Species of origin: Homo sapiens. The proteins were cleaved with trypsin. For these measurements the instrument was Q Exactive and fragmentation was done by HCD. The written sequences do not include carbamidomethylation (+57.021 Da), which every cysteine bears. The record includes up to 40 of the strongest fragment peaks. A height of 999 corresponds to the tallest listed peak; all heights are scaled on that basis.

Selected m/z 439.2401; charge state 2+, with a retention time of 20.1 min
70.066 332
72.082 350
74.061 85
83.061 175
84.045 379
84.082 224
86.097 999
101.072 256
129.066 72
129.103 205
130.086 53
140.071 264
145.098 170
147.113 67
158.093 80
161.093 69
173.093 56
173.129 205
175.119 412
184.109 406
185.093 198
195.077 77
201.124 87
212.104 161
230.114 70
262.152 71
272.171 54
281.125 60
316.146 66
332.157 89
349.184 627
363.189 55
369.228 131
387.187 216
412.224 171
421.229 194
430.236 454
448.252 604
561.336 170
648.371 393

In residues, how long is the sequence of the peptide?
A total of 8 residues.

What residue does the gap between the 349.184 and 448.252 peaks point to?
The gap amounts to 99.068; the matching residue is valine (V) at residue mass 99.068.

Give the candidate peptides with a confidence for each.
1. QTSLVSSR	secure

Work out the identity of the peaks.
72.082 immonium V, 74.061 immonium T, 84.045 immonium Q-NH3, 86.097 immonium L/I, 101.072 a1, 158.093 y1-NH3, 173.129 int. SL-CO, 175.119 y1, 201.124 int. SL, 212.104 b2-H2O, 230.114 b2, 262.152 y2, 332.157 y3-NH3, 349.184 y3, 412.224 b4-H2O, 448.252 y4, 561.336 y5, 648.371 y6

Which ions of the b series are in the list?
b2.

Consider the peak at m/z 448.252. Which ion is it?
m/z 448.252: y4, the last 4 residues (VSSR), charge 1+.

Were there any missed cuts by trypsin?
Count: 0.